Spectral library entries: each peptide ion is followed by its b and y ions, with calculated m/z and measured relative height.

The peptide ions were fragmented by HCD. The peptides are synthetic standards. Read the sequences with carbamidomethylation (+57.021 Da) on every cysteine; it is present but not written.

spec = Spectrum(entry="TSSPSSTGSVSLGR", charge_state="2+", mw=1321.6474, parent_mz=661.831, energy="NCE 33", mz=[524.275, 1047.543, 675.378, 863.458, 950.490, 776.426, 567.791, 432.257, 618.357, 1134.575, 531.325, 189.087, 232.140, 345.224, 175.119, 373.172, 460.204, 276.119, 1221.607, 475.749, 388.717], relInt=[100, 63, 56, 51, 51, 39, 27, 21, 16, 13, 11, 11, 9, 5, 5, 4, 3, 2, 1, 1, 1], assignment=["y11(2+)", "y11", "y7", "y9", "y10", "y8", "y12(2+)", "y4", "y6", "y12", "y5", "b2", "y2", "y3", "y1", "b4", "b5", "b3", "y13", "y10(2+)", "y8(2+)"])

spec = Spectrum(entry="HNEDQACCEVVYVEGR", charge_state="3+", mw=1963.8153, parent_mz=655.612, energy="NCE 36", mz=[623.315, 722.383, 695.274, 821.452, 232.140, 460.251, 1144.378, 361.183, 855.305, 496.179, 348.141, 1110.525, 950.494, 252.109, 175.119, 1015.336, 312.622, 381.152, 1243.447, 428.156, 1270.555], relInt=[100, 99, 52, 44, 35, 33, 25, 21, 21, 19, 18, 18, 18, 16, 14, 8, 8, 8, 7, 3, 2], assignment=["y5", "y6", "b6", "y7", "y2", "y4", "b9", "y3", "b7", "b4", "b6(2+)", "y9", "y8", "b2", "y1", "b8", "b5(2+)", "b3", "b10", "b7(2+)", "y10"])

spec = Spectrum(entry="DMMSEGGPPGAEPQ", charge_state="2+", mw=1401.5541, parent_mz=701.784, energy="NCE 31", mz=[244.129, 147.076, 695.336, 247.075, 598.283, 378.115, 1030.397, 373.172, 1159.439, 752.357, 708.233], relInt=[100, 19, 17, 11, 5, 3, 2, 2, 2, 2, 1], assignment=["y2", "y1", "y7", "b2", "y6", "b3", "b11", "y3", "b12", "y8", "b7"])

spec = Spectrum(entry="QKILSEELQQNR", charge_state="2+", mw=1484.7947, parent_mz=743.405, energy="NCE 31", mz=[1116.564, 1003.480, 1229.648, 370.245, 916.448, 787.406, 658.363, 545.279, 417.220, 257.161, 175.119, 679.375, 483.329, 289.162, 699.404, 941.530, 828.446, 570.361, 558.786, 1069.589, 1197.647, 615.328], relInt=[100, 99, 73, 52, 33, 29, 24, 21, 15, 15, 10, 10, 9, 8, 2, 2, 2, 1, 1, 1, 1, 1], assignment=["y9", "y8", "y10", "b3", "y7", "y6", "y5", "y4", "y3", "b2", "y1", "y11(2+)", "b4", "y2", "b6", "b8", "b7", "b5", "y9(2+)", "b9", "b10", "y10(2+)"])

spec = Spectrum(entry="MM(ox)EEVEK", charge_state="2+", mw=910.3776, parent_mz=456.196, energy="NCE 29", mz=[633.309, 780.344, 147.113, 504.266, 276.155, 375.224, 279.083, 537.168, 408.126, 390.676, 636.237], relInt=[100, 62, 61, 33, 29, 25, 22, 12, 11, 8, 5], assignment=["y5", "y6", "y1", "y4", "y2", "y3", "b2", "b4", "b3", "y6(2+)", "b5"])

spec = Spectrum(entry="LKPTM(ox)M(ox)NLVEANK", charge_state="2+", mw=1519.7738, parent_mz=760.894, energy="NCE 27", mz=[640.305, 1279.602, 242.186, 461.235, 261.156, 332.193, 704.352, 147.113, 1189.596, 560.304, 1260.633, 1060.553, 591.778, 1182.549, 541.254, 934.466, 961.485, 787.431, 595.301], relInt=[100, 20, 11, 8, 7, 7, 5, 4, 3, 3, 3, 2, 2, 2, 2, 2, 1, 1, 1], assignment=["y11(2+)", "y11", "b2", "y4", "y2", "y3", "y12(2+)", "y1", "b10", "y5", "b11", "b9", "y10(2+)", "y10", "y9(2+)", "y8", "b8", "y7", "b10(2+)"])

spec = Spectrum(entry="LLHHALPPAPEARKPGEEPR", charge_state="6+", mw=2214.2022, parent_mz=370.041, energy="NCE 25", mz=[422.558, 343.211, 391.737, 584.807, 272.172, 520.286, 685.414, 572.330, 633.333, 347.193, 175.119, 446.237, 478.588, 286.669, 510.939, 668.852, 440.264, 684.331, 587.278, 401.214, 390.207, 717.378, 251.150, 406.717, 227.175], relInt=[100, 33, 33, 20, 16, 14, 12, 9, 8, 4, 4, 4, 4, 3, 3, 2, 2, 2, 2, 2, 1, 1, 1, 1, 1], assignment=["y11(3+)", "b6(2+)", "b7(2+)", "y10(2+)", "y2", "y9(2+)", "b6", "b5", "y11(2+)", "y9(3+)", "y1", "y12(3+)", "y13(3+)", "b5(2+)", "y14(3+)", "y12(2+)", "b8(2+)", "y6", "y5", "y3", "y10(3+)", "y13(2+)", "b4(2+)", "y7(2+)", "b2"])

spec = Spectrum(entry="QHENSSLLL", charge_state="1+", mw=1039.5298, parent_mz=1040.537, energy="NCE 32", mz=[395.167, 796.358, 266.125, 909.442, 596.242, 509.210, 912.479], relInt=[100, 81, 72, 65, 27, 19, 17], assignment=["b3", "b7", "b2", "b8", "b5", "b4", "y8"])

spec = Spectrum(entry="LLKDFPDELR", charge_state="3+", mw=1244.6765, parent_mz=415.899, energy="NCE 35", mz=[175.119, 532.273, 629.325, 891.421, 417.246, 288.203, 776.394, 315.166, 470.297, 510.261, 227.175], relInt=[100, 53, 44, 37, 37, 35, 28, 16, 13, 11, 10], assignment=["y1", "y4", "y5", "y7", "y3", "y2", "y6", "y5(2+)", "b4", "y8(2+)", "b2"])

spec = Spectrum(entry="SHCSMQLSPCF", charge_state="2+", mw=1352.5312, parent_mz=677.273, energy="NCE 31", mz=[423.170, 931.376, 326.117, 844.344, 731.260, 510.202, 603.201, 225.098, 385.129, 472.161, 166.086, 466.192, 1188.459, 422.676, 514.718, 366.134, 1028.429], relInt=[100, 36, 32, 22, 22, 13, 10, 9, 9, 7, 5, 3, 2, 1, 1, 1, 1], assignment=["y3", "b8", "y2", "b7", "b6", "y4", "b5", "b2", "b3", "b4", "y1", "b8(2+)", "b10", "b7(2+)", "b9(2+)", "b6(2+)", "b9"])

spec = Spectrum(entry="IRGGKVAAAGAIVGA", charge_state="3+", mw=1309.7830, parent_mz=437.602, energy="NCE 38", mz=[147.076, 441.269, 476.788, 952.569, 682.436, 611.399, 512.330, 753.473, 377.240, 246.145, 881.532, 341.722, 412.759, 270.192, 824.510, 533.330, 384.235, 558.325, 306.203], relInt=[100, 27, 21, 19, 18, 16, 14, 10, 10, 10, 8, 7, 6, 6, 4, 3, 3, 3, 2], assignment=["y2", "b10(2+)", "b11(2+)", "b11", "b7", "b6", "b5", "b8", "b8(2+)", "y3", "b10", "b7(2+)", "b9(2+)", "b2", "b9", "b12(2+)", "b4", "y7", "b6(2+)"])

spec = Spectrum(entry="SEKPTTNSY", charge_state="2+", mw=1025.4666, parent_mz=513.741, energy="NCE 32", mz=[182.081, 269.113, 810.399, 217.082, 758.368, 682.304, 423.204, 845.400, 644.325, 484.204, 345.177, 585.251, 543.277], relInt=[100, 49, 32, 31, 30, 19, 18, 16, 14, 9, 8, 8, 8], assignment=["y1", "y2", "y7", "b2", "b7", "y6", "b8(2+)", "b8", "b6", "y4", "b3", "y5", "b5"])